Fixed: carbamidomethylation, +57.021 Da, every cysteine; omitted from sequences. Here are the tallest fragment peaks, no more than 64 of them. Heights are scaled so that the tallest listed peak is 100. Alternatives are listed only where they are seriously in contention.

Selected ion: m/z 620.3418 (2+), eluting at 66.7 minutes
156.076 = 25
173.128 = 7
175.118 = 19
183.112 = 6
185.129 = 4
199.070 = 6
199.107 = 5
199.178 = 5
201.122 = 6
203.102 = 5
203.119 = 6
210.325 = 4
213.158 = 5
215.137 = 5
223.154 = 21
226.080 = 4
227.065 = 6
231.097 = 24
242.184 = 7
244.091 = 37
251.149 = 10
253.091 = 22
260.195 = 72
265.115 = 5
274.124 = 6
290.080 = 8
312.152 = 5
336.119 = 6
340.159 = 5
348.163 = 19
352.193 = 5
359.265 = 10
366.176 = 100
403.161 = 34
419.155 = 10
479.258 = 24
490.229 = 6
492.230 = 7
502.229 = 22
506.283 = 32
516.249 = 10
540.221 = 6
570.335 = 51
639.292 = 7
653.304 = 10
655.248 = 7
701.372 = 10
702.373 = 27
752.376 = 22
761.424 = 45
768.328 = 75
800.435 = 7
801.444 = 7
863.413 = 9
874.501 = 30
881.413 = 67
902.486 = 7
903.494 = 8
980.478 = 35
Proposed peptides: {"LDHICEIVLK": 0.99}
Mods: only the fixed ones
Monoisotopic mass: 1238.6693 Da
Precursor error: -0.2 ppm
Cleavages seen: 7 of 9
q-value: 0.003
Neutral mass: 1238.669 Da
Peak identities:
201.122,a2
213.158,internal-IV
223.154,internal-HI-CO
242.184,y2-H2O
251.149,internal-HI
253.091,internal-DH
260.195,y2
290.080,internal-CE
348.163,b3-H2O
359.265,y3
366.176,b3
403.161,internal-ICE
479.258,b4
502.229,internal-CEIV
506.283,y8++
516.249,internal-ICEI
540.221,internal-HICE
639.292,b5
761.424,y6
768.328,b6
863.413,b7-H2O
874.501,y7
881.413,b7
980.478,b8

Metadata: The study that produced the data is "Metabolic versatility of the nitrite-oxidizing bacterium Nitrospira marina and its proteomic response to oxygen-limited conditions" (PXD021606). Sampled organism(s): Nitrospira marina Nb-295. The sample: strain: Nb-295; material: cells. Enzyme used for proteolysis: trypsin. The mass spectrometer was Q Exactive.